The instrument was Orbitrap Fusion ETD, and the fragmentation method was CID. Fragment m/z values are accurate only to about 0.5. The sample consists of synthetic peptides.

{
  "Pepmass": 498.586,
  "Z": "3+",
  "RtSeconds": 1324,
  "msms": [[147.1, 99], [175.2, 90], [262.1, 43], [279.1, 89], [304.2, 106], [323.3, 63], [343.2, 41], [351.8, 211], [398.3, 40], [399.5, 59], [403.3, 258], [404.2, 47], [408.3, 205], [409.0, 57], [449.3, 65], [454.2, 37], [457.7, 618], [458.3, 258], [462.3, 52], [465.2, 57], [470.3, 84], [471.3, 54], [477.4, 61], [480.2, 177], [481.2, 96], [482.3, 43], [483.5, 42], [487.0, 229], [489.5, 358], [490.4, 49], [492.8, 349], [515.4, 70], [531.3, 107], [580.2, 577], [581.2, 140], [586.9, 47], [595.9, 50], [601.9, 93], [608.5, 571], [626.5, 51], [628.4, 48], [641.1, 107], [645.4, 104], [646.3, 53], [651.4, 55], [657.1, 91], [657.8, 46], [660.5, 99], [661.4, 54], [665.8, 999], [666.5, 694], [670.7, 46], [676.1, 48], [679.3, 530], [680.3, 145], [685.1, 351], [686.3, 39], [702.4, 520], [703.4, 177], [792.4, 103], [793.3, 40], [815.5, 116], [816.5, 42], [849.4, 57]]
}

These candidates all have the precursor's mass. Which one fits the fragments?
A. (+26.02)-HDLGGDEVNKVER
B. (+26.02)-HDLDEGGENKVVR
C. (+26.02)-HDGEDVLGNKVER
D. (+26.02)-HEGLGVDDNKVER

Answer: C
How many b and y ions match? 14 for A, 5 for B, 23 for C and 12 for D.

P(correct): 0.85
Marked peaks: 175.2 is y1, 279.1 is b2, 304.2 is y2, 323.3 is y5++, 351.8 is y6++, 403.3 is y3, 404.2 is y3 iso1, 408.3 is y7++, 457.7 is y8++, 465.2 is b4, 492.8 is p-H2O+++, 515.4 is y9++, 531.3 is y4, 580.2 is b5, 581.2 is b5 iso1, 595.9 is b11++, 608.5 is y11++, 645.4 is y5, 646.3 is y5 iso1, 657.1 is y12-H2O++, 660.5 is b12++, 665.8 is y12++, 679.3 is b6, 680.3 is b6 iso1, 702.4 is y6, 703.4 is y6 iso1, 792.4 is b7, 793.3 is b7 iso1, 815.5 is y7, 816.5 is y7 iso1, 849.4 is b8